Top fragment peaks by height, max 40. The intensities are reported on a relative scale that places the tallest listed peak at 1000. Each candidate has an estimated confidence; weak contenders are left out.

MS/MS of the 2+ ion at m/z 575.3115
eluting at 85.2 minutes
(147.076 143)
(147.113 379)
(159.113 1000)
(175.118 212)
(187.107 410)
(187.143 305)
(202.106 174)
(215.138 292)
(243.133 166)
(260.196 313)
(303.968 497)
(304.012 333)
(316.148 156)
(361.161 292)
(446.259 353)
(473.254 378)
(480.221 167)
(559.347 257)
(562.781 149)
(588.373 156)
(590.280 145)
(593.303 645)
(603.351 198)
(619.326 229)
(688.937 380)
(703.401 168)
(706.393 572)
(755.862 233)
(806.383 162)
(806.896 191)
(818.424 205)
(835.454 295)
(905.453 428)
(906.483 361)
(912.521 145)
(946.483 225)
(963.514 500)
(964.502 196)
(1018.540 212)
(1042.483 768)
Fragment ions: 159.113 (a2); 963.514 (y8); 187.107 (b2); 147.113 (y1); 473.254 (y8-H2O++); 446.259 (y4); 260.196 (y2); 835.454 (y7); 559.347 (y5); 946.483 (y8-NH3); 818.424 (y7-NH3)
Peptide matches:
  SVQEFLADLK | 99%
PTMs: none; Elemental formula: C52H84N12O17; Calculated monoisotopic mass: 1148.6077 Da; Bond coverage: 6 of 9; From protein: Tyrosine-protein kinase BAZ1B (BAZ1B, E1B6X6); Taxon: Bos taurus; Order not shown by the fragments: S1-V2, E4-F5, A7-D8

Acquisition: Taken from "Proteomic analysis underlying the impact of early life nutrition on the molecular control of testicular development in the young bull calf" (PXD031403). Material from Bos taurus was analysed. Recorded for this sample: material: testes parenchyma. The sample was digested using trypsin. Mass spectrometer: Q Exactive. Fragmentation method: HCD.